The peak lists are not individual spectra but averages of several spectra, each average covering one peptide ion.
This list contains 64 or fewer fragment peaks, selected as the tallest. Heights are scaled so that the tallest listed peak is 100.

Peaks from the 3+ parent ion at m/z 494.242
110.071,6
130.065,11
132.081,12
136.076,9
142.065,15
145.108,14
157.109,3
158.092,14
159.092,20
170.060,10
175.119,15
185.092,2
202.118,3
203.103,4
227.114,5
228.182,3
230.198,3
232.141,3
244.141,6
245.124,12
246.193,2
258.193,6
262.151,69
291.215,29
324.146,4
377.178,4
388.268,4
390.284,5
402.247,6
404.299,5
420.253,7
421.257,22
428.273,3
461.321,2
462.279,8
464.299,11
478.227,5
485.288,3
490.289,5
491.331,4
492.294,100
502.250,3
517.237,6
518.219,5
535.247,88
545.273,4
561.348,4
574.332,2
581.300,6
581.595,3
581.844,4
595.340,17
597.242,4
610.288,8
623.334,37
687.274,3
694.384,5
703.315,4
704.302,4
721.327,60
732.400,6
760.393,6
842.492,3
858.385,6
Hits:
1. [+144.1021]-IYAMHWGTDSR [99%]
Modifications: an iTRAQ 4-plex tag on the N-terminus; Formula: C63[13C]3H97N18[15N]O18S; Monoisotopic mass: 1479.7051 Da; Order not fixed by the main ion series: none
What each peak is:
ion	m/z
imm H	110.071
imm Y	136.076
whole tag	145.108
y1-H2O	157.109
y1-NH3	158.092
imm W	159.092
y1	175.119
a1	230.198
y2-H2O	244.141
y2-NH3	245.124
b1	258.193
y2	262.151
int HW	324.146
y3	377.178
b2	421.257
a3	464.299
y4	478.227
b3	492.294
b7^2	502.250
y5-H2O	517.237
y5-NH3	518.219
y5	535.247
a4	595.340
b9^2	610.288
b4	623.334
y6-H2O	703.315
y6-NH3	704.302
y6	721.327
a5	732.400
b5	760.393
y7	858.385

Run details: The biological source of the sample is Plasmodium falciparum. Peptide fragmentation: HCD.